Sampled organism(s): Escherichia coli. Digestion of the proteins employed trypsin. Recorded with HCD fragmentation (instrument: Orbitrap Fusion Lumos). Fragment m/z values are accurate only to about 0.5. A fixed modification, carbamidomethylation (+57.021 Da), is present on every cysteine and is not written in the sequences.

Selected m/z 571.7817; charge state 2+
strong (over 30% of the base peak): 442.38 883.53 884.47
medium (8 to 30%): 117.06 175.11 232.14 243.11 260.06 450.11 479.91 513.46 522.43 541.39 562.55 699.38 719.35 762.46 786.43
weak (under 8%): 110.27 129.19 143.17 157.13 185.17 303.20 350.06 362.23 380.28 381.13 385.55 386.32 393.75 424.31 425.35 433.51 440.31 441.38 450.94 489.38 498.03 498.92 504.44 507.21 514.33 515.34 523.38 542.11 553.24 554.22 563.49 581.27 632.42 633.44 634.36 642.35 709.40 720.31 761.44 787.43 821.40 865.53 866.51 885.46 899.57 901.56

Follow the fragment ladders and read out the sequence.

A precursor at m/z 571.7817 with charge 2+ means a neutral mass of 1141.549 Da.

The y series is read from the C-terminus and starts from water plus a proton (19.018):
y1 175.11: +156.09 = R
y2 303.20: +128.09 = K/Q
y3 440.31: +137.11 = H
y5 642.35: +202.04 = a gap (could be A + M, or D + S, or T + T, in either order)
y6 699.38: +57.03 = G
y7 786.43: +87.05 = S
y8 883.53: +97.10 = P
Step from the last y ion to MH+: 259.03 = a gap (could be C(+57.02) + V, or K/Q + M, in either order)

From these steps alone: <259.03>PSG<202.04>H(K/Q)R.

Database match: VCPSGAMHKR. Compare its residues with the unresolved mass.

259.03 Da is VC[Carbamidomethyl], whose residues add up to 259.099.
202.04 Da is AM, whose residues add up to 202.078.
The whole peptide comes to 1141.548 Da, against 1141.549 measured.

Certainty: 99%
Matched peaks:
883.53 → y8
442.38 → y8++
884.47 → y8 iso1
562.55 → prec-H2O++
522.43 → y9++
260.06 → b2
232.14 → a2
786.43 → y7
243.11 → b2-NH3
699.38 → y6
513.46 → y9-H2O++
175.11 → y1
866.51 → y8-NH3
393.75 → y7++
787.43 → y7 iso1
440.31 → y3
303.20 → y2
865.53 → y8-H2O
642.35 → y5
157.13 → y1-H2O